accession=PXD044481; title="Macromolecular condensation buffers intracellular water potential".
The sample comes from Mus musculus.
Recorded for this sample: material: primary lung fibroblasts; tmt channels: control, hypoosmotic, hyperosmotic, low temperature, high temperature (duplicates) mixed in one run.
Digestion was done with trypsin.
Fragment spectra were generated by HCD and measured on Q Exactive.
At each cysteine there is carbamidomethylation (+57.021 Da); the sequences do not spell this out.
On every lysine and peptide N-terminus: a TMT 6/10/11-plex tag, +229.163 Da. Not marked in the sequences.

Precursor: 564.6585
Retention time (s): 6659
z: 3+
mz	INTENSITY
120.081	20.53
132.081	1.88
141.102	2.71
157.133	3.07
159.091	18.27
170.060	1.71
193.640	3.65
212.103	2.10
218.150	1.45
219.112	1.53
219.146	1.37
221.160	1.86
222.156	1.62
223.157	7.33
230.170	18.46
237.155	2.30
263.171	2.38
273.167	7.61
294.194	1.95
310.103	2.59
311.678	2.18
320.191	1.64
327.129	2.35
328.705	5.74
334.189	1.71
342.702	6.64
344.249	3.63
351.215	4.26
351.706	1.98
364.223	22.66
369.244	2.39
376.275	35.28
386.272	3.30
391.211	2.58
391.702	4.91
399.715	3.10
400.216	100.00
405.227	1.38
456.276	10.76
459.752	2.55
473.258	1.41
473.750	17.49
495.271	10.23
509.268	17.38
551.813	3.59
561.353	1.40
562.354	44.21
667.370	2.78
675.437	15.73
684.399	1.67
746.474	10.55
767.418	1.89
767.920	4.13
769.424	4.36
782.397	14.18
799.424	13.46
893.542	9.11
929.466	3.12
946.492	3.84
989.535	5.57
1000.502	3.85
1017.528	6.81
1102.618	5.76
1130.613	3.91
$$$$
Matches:
- RSPNDFALWK (99%)
Modified residues: only the fixed ones | Precursor mass error: -1.4 ppm | Intensity explained: 80% | Cleavages seen: 8 of 9 | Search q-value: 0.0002
Fragment annotation: {"y1": 376.275, "y2": 562.354, "y3": 675.437, "y4": 746.474, "y5": 893.542, "b1": 386.272, "b1^2": 193.640, "b2^2": 237.155, "b4": 684.399, "b4^2": 342.702, "b5": 799.424, "b5^2": 400.216, "b6": 946.492, "b6^2": 473.750, "b7": 1017.528, "b7^2": 509.268, "b8": 1130.613, "y2-NH3^2": 273.167, "b2-NH3": 456.276, "b4-NH3": 667.370, "b4-NH3^2": 334.189, "b5-NH3": 782.397, "b5-H2O^2": 391.211, "b5-NH3^2": 391.702, "b6-NH3": 929.466, "b7-NH3": 1000.502, "a7": 989.535, "a8": 1102.618, "PN internal": 212.103, "FA internal": 219.112, "PND internal": 327.129, "immonium F": 120.081, "immonium W": 159.091, "tag ion": 230.170}